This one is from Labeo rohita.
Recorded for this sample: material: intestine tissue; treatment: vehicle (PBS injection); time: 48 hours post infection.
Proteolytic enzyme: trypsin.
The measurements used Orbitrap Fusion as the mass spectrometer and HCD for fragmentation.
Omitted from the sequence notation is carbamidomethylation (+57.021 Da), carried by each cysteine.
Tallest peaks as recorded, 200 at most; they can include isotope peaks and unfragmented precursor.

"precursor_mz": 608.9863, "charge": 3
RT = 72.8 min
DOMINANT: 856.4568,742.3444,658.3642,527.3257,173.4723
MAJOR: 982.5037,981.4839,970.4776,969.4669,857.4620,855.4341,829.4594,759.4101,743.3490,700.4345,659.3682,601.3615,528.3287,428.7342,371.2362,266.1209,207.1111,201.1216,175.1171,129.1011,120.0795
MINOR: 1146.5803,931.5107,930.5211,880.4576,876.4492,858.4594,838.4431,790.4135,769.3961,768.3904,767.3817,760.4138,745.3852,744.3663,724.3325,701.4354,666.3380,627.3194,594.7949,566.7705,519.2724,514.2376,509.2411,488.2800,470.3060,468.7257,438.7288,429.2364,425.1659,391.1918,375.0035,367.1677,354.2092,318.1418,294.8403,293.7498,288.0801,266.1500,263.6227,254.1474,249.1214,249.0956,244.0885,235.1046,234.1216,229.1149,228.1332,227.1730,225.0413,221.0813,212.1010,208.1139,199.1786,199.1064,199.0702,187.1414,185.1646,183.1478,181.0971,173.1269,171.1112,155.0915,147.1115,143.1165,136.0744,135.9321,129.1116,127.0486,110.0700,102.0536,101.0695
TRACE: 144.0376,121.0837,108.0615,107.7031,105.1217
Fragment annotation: {"101.07": "Imm-Q", "110.07": "Imm-H", "120.08": "Imm-F", "121.08": "Imm-F isotope", "129.11": "Imm-R", "171.11": "internal-PT-28", "175.12": "y1", "181.10": "internal-PT-18", "199.11": "internal-PT", "201.12": "internal-LD-28", "212.10": "internal-NP", "228.13": "internal-LN", "229.11": "internal-LD", "249.10": "b2-17", "249.12": "internal-TF", "254.15": "internal-GVP", "266.12": "b2", "354.21": "y3-17", "367.17": "b3", "371.24": "y3", "428.73": "y8^2+", "429.24": "y8^2+ isotope", "470.31": "y4", "514.24": "b4", "527.33": "y5", "528.33": "y5 isotope", "627.32": "b5", "658.36": "y6", "659.37": "y6 isotope", "724.33": "b6-18", "742.34": "b6", "743.35": "b6 isotope", "759.41": "y7", "760.41": "y7 isotope", "838.44": "y8-18", "855.43": "b7", "856.46": "y8", "857.46": "y8 isotope", "858.46": "y8 2nd isotope", "969.47": "b8", "970.48": "b8 isotope"}
Peptide call: HQTFLDLNPTMGVPVR (99%)
Mods: none
Theoretical neutral mass: 1823.9352 Da
Precursor mass error: +1.0 ppm
Matched intensity: 53%
Bonds covered: 13 of 15
Protein match: Lysosome membrane 2-like protein (ROHU_009583, A0A498M7K2)
Protein positions: 361-376
Taxon: Labeo rohita
Precursor neutral mass: 1823.937 Da
Stretches of unproven order: H1-Q2, P14-V15